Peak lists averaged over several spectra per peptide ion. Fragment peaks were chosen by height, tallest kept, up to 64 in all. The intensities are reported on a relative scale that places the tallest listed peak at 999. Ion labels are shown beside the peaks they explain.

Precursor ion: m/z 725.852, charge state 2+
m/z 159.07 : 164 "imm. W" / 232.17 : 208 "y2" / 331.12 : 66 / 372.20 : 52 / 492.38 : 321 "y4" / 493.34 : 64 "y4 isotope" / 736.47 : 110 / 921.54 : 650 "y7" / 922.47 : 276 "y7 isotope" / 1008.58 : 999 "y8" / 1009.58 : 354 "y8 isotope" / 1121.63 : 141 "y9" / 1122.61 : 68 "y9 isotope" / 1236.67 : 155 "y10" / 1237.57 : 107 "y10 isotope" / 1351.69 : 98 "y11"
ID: VDDLSWQDFLGR (99%)
Modified residues: none
Chemical formula: C65H95N17O21
Theoretical neutral mass: 1449.6888 Da
Backbone bonds with an ion: 7 of 11
Order not shown by the fragments: W6-D8, F9-L10, G11-R12

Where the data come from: The material is from Zea mays. The method of fragmentation was HCD. Fragments were measured at unit resolution, so match them within 0.5 m/z.